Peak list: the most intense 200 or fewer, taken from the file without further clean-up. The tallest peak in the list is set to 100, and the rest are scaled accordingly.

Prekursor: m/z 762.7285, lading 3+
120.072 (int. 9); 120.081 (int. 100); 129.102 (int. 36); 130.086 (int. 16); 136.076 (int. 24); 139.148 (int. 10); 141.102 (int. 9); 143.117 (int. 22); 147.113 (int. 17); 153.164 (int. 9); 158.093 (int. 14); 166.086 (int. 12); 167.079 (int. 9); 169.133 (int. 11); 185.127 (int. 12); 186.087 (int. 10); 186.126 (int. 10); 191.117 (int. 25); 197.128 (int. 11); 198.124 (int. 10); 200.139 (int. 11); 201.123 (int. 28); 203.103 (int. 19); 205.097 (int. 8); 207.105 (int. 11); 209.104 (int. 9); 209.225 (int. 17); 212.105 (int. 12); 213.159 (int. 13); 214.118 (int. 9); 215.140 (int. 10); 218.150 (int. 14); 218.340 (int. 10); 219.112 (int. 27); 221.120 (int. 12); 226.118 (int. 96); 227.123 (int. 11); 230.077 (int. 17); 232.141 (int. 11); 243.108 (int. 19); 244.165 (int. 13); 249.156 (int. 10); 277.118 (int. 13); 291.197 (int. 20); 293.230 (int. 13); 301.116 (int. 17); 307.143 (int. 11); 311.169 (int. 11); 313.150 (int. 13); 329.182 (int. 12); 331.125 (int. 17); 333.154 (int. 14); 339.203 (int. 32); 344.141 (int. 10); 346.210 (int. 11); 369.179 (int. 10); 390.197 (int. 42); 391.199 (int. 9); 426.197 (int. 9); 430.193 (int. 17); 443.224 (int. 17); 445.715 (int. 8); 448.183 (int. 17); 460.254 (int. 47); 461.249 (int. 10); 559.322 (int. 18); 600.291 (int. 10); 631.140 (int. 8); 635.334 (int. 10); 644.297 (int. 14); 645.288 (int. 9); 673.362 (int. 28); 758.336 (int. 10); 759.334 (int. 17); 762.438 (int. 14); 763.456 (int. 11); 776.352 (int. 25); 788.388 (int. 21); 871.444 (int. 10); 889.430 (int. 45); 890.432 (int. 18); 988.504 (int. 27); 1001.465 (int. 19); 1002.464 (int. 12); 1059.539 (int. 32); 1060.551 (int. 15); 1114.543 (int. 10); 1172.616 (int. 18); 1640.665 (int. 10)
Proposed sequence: FANDLTNPQLIAVTDNVNQAK
Reliability: 99%
Other candidates: none close
Formula: C99H160N28O34
Calculated mass: 2285.1652 Da
Precursor error: -0.7 ppm
Cleavages seen: 16 of 20
Source protein: GmrSD restriction endonucleases C-terminal domain-containing protein (AFUA_5G01420, Q4WE15)
Measured neutral mass: 2285.164 Da
Cleavage: one end was not made by the enzyme
Order not fixed by the main ion series: F1-A2, L5-N7, P8-Q9
Ions assigned: y1+ 147.113, y2+ 218.150, y3+ 346.210, y4+ 460.254, y5+ 559.322, y6+ 673.362, y7+ 788.388, y8+ 889.430, y9+ 988.504, y10+ 1059.539, y11+ 1172.616, b2+ 219.112, b3+ 333.154, b4+ 448.183, b7+ 776.352, b9+ 1001.465, b10+ 1114.543, y1-H2O+ 129.102, y1-NH3+ 130.086, y2-H2O+ 200.139, y2-NH3+ 201.123, y3-NH3+ 329.182, y4-NH3+ 443.224, b6-H2O+ 644.297, b6-NH3+ 645.288, b7-H2O+ 758.336, b7-NH3+ 759.334, a2+ 191.117, AN-CO internal 158.093, IA internal 185.127, AN internal 186.087, LT-H2O internal 197.128, PQ-CO internal 198.124, NV internal 214.118, LT internal 215.140, PQ internal 226.118, ND internal 230.077, NQ internal 243.108, AND internal 301.116, TNP internal 313.150, TDN internal 331.125, PQL internal 339.203, VTDN internal 430.193, F immonium 120.081, PQ internal 13C 227.123, y8+ 13C 890.432, b9+ 13C 1002.464, y10+ 13C 1060.551

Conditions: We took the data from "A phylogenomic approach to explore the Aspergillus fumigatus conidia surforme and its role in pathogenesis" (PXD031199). Sample conditions: material: conidial surface peptides (trypsin shaving); medium: potato dextrose agar. For digestion, trypsin was used. Run on Q Exactive HF.